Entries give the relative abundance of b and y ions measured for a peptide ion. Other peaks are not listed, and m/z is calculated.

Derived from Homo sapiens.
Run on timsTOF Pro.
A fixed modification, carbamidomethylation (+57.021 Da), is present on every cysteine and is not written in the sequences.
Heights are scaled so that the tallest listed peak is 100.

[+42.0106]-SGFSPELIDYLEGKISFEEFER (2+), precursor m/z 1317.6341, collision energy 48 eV
421.172 89 b4
518.225 60 b5
580.273 25 y4
647.267 72 b6
760.351 47 b7
873.435 68 b8
943.416 98 y7
1151.526 64 b10
1241.616 53 y10
1264.610 100 b11

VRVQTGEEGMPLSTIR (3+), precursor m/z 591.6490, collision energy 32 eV
343.713 18 y6^2+
476.283 71 y4
584.352 79 b5
589.367 24 y5
641.373 21 b6
686.420 100 y6
770.416 27 b7
817.460 34 y7
874.482 21 y8
899.458 15 b8
956.480 41 b9
1087.520 22 b10

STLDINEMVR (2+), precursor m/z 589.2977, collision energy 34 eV
405.228 55 y3
417.198 45 b4
534.270 88 y4
648.313 38 y5
761.397 8 y6
876.424 100 y7
989.508 69 y8
1090.556 54 y9

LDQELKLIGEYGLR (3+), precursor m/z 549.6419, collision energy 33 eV
364.203 29 b6^2+
508.288 100 y4
637.330 41 y5
694.352 33 y6
727.398 24 b6
767.417 50 y13^2+
807.436 50 y7
920.520 7 y8
1048.615 23 y9
1161.699 55 y10

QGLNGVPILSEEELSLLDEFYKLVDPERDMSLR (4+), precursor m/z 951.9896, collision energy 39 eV
502.253 100 y8^2+
506.276 41 y4
569.304 42 b6
666.357 46 b7
777.404 79 y6
779.441 36 b8
1006.991 61 y16^2+
1063.533 55 y17^2+
1108.600 44 b11
1120.075 59 y18^2+
1163.591 47 y19^2+
1237.642 56 b12
1513.755 20 y25^2+

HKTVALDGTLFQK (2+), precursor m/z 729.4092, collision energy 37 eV
266.161 47 b2
367.209 100 b3
422.240 91 y3
466.277 73 b4
535.324 92 y4
650.398 82 b6
693.393 79 y6
765.425 40 b7
808.420 39 y7
921.504 80 y8
923.495 38 b9
992.541 49 y9
1036.579 45 b10
1091.609 38 y10
1192.657 53 y11
1311.706 66 b12

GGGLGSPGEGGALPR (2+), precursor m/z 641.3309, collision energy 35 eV
385.256 27 y3
456.293 42 y4
570.336 48 y6
699.378 68 y7
712.326 28 b9
756.400 100 y8
853.453 47 y9
940.485 7 y10
997.506 36 y11

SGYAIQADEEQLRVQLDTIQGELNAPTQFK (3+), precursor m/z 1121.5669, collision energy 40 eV
379.161 52 b4
422.240 100 y3
492.245 75 b5
616.817 63 y11^2+
620.304 38 b6
620.340 35 y5
691.377 16 y6
780.886 85 b14^2+
781.396 87 y14^2+
805.420 61 y7
806.368 8 b8
844.916 97 b15^2+
918.504 53 y8
935.411 85 b9
951.502 63 y17^2+
958.971 72 b17^2+
1009.495 18 b18^2+
1104.568 70 y10
1130.066 63 b20^2+
1223.098 40 b22^2+
1232.627 36 y11
1279.640 83 b23^2+
1336.662 53 b24^2+
1372.180 83 b25^2+
1372.198 61 y24^2+
1436.228 92 y25^2+

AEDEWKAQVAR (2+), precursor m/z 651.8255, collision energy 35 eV
345.224 93 y3
445.157 100 b4
473.283 32 y4
544.320 84 y5
631.236 9 b5
672.415 81 y6
858.494 57 y7

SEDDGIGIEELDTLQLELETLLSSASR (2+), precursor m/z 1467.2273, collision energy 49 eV
420.220 80 y4
507.252 54 y5
620.336 57 y6
674.263 21 b7
733.420 100 y7
787.347 43 b8
834.468 97 y8
916.389 40 b9
963.511 50 y9
1045.432 20 b10
1076.595 11 y10
1158.516 41 b11
1205.637 48 y11
1318.721 40 y12
1446.780 50 y13